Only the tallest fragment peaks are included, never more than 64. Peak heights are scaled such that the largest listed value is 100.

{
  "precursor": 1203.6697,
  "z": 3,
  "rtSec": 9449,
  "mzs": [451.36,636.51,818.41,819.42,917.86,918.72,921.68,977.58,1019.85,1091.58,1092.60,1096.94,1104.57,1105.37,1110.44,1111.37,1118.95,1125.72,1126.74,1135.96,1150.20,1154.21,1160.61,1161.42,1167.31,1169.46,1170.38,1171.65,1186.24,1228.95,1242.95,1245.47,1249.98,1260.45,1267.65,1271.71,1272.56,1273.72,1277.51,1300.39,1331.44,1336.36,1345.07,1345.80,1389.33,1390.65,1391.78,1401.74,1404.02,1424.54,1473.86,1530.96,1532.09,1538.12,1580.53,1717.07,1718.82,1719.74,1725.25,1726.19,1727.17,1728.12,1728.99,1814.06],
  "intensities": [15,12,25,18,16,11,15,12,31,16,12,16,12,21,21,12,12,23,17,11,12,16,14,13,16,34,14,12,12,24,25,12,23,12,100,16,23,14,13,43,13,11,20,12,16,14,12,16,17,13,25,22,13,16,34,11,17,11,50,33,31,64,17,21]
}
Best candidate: [+304.2071]-NQSETLNWLSNAIK[+304.2071]EFGFSGLNVK[+304.2071] (very likely)
Modifications: a TMTpro tag on the N-terminus, a TMTpro tag on K14 and a TMTpro tag on K24
Explained intensity: 24%
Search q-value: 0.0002
Neutral mass: 3607.987 Da
Annotated peaks: 451.36 -> y(1), 921.68 -> y(6), 977.58 -> b(6), 1091.58 -> b(7), 1092.60 -> b(7) isotope, 1104.57 -> b(14)^2+, 1110.44 -> y(15)^2+, 1125.72 -> y(8), 1126.74 -> y(8) isotope, 1169.46 -> b(15)^2+, 1242.95 -> b(16)^2+, 1272.56 -> y(9), 1273.72 -> y(9) isotope, 1277.51 -> b(8), 1345.07 -> b(18)^2+, 1390.65 -> b(9), 1391.78 -> b(9) isotope, 1401.74 -> y(10)

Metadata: The sample originates from Homo sapiens. Enzymatic digestion was performed using trypsin. Instrument used: Orbitrap Fusion Lumos. Fragmentation used: CID. Fragment m/z values are accurate only to about 0.5.